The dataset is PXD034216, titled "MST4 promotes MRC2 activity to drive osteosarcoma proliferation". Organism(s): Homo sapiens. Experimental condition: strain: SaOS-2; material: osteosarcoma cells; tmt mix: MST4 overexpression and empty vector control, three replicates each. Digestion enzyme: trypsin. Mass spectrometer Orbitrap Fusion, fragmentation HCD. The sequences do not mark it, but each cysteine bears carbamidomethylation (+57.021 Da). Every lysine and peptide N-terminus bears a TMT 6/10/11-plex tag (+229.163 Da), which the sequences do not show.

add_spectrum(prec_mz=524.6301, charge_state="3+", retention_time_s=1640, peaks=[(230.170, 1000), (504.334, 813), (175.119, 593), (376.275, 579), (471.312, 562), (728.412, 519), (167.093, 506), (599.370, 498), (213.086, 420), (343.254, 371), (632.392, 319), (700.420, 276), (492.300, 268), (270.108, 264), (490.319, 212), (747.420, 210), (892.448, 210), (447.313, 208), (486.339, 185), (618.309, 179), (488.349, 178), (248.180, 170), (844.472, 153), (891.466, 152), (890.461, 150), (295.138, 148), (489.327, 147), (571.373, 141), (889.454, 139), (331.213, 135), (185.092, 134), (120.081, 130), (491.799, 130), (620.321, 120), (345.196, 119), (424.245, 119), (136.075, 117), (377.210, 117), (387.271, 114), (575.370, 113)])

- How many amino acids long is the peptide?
  11 residues long.

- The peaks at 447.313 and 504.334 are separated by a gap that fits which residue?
  The two peaks differ by 57.021; this matches glycine (G), residue mass 57.021.

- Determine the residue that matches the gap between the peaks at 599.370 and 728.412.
  The gap is 129.042, which matches glutamate (E), residue mass 129.043.

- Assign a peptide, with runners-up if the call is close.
  LQQEPDGAGAK, confident, 99%

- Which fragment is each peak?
  - PD-CO internal, 185.092
- PD internal, 213.086
- whole tag, 230.170
- PDG internal, 270.108
- b1+, 343.254
- y1+, 376.275
- y2+, 447.313
- b2+, 471.312
- y3+, 504.334
- a3+, 571.373
- y4+, 575.370
- b3+, 599.370
- y5+, 632.392
- a4+, 700.420
- b4+, 728.412
- y6+, 747.420
- y7+, 844.472

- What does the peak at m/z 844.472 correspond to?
  That peak, m/z 844.472, is y7+: the last 7 residues (PDGAGAK), charge 1+.